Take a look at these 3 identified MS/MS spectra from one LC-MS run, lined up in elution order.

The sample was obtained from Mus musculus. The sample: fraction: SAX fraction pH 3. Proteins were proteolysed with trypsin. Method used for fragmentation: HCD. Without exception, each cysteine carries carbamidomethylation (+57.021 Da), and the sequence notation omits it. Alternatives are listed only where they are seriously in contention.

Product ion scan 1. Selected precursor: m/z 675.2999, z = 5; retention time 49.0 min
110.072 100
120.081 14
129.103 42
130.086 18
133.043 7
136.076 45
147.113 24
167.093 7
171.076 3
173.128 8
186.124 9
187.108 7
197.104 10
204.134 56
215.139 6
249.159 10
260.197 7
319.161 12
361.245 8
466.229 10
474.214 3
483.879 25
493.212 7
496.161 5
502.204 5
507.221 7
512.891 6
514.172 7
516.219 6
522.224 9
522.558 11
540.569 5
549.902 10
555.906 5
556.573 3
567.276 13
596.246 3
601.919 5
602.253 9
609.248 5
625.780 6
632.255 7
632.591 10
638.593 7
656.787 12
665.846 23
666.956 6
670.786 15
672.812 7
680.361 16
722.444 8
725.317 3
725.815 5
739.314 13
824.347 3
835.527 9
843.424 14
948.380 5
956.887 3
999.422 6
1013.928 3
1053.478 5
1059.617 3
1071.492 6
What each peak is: 147.113 = y1+, 204.134 = y2+, 319.161 = y3+, 466.229 = y4+, 567.276 = y5+, 680.361 = y6+, 843.424 = y7+, 672.812 = y12++, 670.786 = b10++, 739.314 = b11++, 493.212 = b11+++, 522.224 = b12+++, 555.906 = b13+++, 609.248 = b14+++, 956.887 = b15++, 129.103 = y1-H2O+, 130.086 = y1-NH3+, 186.124 = y2-H2O+, 187.108 = y2-NH3+, 197.104 = b2-NH3+, 824.347 = b13-H2O++, 948.380 = b15-NH3++, 215.139 = internal IT, 110.072 = immonium H, 120.081 = immonium F, 133.043 = immonium C(cam), 136.076 = immonium Y, 522.558 = b12+++ isotope
Rank 1: GRWECTRYACHSTCSIYGSGHYITFDGK picked at isotope +3
Match confidence: 99%
Bonds covered: 14 of 27; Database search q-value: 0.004; Source protein: Mucin-2 (Muc2, Q80Z19); Organism: Mus musculus; Order not fixed by the main ion series: G1-C10, Y17-H21

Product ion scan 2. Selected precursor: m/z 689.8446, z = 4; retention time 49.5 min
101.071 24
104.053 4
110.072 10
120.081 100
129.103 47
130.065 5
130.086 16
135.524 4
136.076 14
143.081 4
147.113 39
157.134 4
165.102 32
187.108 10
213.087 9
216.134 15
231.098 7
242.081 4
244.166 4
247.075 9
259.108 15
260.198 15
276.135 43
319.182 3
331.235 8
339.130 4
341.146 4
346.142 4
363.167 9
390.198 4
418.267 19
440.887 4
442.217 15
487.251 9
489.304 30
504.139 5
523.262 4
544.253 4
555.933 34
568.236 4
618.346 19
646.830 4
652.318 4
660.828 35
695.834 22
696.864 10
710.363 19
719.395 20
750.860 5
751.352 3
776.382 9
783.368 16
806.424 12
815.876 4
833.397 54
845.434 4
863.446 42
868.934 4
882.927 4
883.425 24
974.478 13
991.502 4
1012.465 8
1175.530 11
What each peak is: 147.113 = y1+, 260.198 = y2+, 331.235 = y3+, 418.267 = y4+, 489.304 = y5+, 618.346 = y6+, 719.395 = y7+, 806.424 = y8+, 863.446 = y9+, 991.502 = y10+, 276.135 = b2+, 363.167 = b3+, 783.368 = b6+, 660.828 = b10++, 440.887 = b10+++, 710.363 = b11++, 833.397 = b13++, 555.933 = b13+++, 882.927 = b14++, 129.103 = y1-H2O+, 130.086 = y1-NH3+, 845.434 = y9-H2O+, 974.478 = y10-NH3+, 487.251 = y10-H2O++, 259.108 = b2-NH3+, 346.142 = b3-NH3+, 652.318 = b10-NH3++, 213.087 = internal TE-H2O, 216.134 = internal SK, 231.098 = internal TE, 247.075 = internal MD, 101.071 = immonium Q, 104.053 = immonium M, 110.072 = immonium H, 120.081 = immonium F, 136.076 = immonium Y, 883.425 = b14++ isotope
Rank 1: FQSKYEPRFHVMDVQGSTEASAIK picked at isotope +1
Match confidence: 99%
Bonds covered: 16 of 23; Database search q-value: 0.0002; Source protein: Protein disulfide-isomerase A4 (Pdia4, P08003); Organism: Mus musculus; Order not fixed by the main ion series: F1-Q2, K4-E6, P7-H10, M12-D13

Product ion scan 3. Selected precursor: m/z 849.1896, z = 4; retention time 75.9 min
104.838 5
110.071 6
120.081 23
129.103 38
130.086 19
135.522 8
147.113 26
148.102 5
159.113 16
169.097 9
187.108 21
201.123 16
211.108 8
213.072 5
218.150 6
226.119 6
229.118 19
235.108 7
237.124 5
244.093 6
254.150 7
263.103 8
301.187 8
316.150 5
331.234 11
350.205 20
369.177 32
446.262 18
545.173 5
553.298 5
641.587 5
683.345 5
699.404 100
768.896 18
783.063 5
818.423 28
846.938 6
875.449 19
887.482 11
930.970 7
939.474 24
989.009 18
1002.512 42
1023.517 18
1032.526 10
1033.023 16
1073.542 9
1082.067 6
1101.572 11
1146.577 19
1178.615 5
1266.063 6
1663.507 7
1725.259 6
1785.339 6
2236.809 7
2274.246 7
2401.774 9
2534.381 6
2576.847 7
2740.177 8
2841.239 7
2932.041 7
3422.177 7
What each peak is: 147.113 = y1+, 218.150 = y2+, 331.234 = y3+, 446.262 = y4+, 699.404 = y7+, 350.205 = y7++, 887.482 = y9+, 1002.512 = y10+, 1101.572 = y11+, 768.896 = b13++, 818.423 = b14++, 846.938 = b15++, 875.449 = b16++, 939.474 = b17++, 989.009 = b18++, 1032.526 = b19++, 1082.067 = b20++, 1146.577 = b21++, 129.103 = y1-H2O+, 130.086 = y1-NH3+, 201.123 = y2-NH3+, 226.119 = b2-NH3+, 930.970 = b17-NH3++, 1023.517 = b19-H2O++, 1073.542 = b20-NH3++, 159.113 = internal VS-CO, 169.097 = internal VS-H2O, 187.108 = internal VS, 211.108 = internal VE-H2O, 229.118 = internal VE, 254.150 = internal PGV, 316.150 = internal SVE, 369.177 = internal PGVD, 553.298 = internal PGVDLA, 110.071 = immonium H, 1033.023 = b19++ isotope
Rank 1: KNHEEEITALRSQVGGQVSVEVDSTPGVDLAK picked at isotope +1
Match confidence: 99%
Bonds covered: 16 of 31; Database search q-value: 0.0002; Source protein: Keratin, type I cytoskeletal 19 (Krt19, P19001); Organism: Mus musculus; Order not fixed by the main ion series: K1-Q13, S24-T25, P26-V28